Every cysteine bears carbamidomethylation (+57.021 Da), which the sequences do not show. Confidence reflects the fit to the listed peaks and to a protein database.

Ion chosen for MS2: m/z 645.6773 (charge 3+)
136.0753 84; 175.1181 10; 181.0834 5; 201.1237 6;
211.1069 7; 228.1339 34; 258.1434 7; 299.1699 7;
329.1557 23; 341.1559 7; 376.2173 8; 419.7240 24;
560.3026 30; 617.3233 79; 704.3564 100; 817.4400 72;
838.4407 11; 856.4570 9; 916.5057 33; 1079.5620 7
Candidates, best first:
1) VQASIAANTYVISGPSTQK	99%
Modifications: none
Formula: C84H139N23O29
Monoisotopic mass: 1934.0109 Da
Explained intensity: 88%
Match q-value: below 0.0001
Protein: Nascent polypeptide-associated complex subunit beta (CHLRE_03g213537v5, A8JBX6)
Position in protein: 73-91
Protein's organism: Chlamydomonas reinhardtii
Observed mass: 1934.010 Da
Order not shown by the fragments: V1-Q2, S4-T9, P15-S16, T17-K19
Labelled peaks:
136.0753 84 Imm-Y; 175.1181 10 unassigned; 181.0834 5 unassigned; 201.1237 6 int. SI;
211.1069 7 b2-NH3; 228.1339 34 b2; 258.1434 7 y2-NH3; 299.1699 7 b3;
329.1557 23 unassigned; 341.1559 7 unassigned; 376.2173 8 y3; 419.7240 24 unassigned;
560.3026 30 y5; 617.3233 79 y6; 704.3564 100 y7; 817.4400 72 y8;
838.4407 11 b9-H2O; 856.4570 9 b9; 916.5057 33 y9; 1079.5620 7 y10

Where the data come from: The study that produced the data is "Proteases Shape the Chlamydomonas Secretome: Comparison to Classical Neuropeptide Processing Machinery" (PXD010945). The specimen is from Chlamydomonas reinhardtii. Digested with trypsin. The peptides were measured on Orbitrap Fusion.